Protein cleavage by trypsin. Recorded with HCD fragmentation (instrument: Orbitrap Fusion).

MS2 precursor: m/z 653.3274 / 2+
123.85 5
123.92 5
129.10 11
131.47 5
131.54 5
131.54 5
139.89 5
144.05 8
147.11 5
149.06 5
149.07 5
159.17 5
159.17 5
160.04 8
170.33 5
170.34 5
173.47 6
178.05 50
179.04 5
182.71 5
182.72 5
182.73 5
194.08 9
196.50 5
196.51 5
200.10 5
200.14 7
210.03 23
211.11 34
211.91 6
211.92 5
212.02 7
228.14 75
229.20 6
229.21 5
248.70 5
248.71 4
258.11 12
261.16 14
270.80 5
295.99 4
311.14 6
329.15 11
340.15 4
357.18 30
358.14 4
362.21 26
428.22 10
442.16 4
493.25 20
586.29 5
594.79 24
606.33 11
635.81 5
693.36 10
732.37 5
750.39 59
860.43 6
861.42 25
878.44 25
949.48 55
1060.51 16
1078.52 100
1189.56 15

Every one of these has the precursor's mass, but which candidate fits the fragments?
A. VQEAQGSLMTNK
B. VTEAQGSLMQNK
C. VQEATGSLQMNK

VQEAQGSLMTNK, labeled A. The b and y ion matches total 13 for A, 3 for B and 9 for C.

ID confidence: firm
Peak assignments:
y1 +K 147.11
y2 +N 261.16
y3 +T 362.21
y4 +M 493.25
y5 +L 606.33
y6 +S 693.36
y7 +G 750.39
y8 +Q 878.44
y9 +A 949.48
y10 +E 1078.52
b2 +VQ 228.14
b3 +E 357.18
b4 +A 428.22
y1-H2O 129.10
y7-H2O 732.37
y8-H2O 860.43
y8-NH3 861.42
y10-H2O 1060.51
y11-NH3 1189.56
y11-H2O^2+ 594.79
b2-NH3 211.11
b3-NH3 340.15
a2 200.14
AQ internal 200.10
QE internal 258.11
QEA-H2O internal 311.14
QEA internal 329.15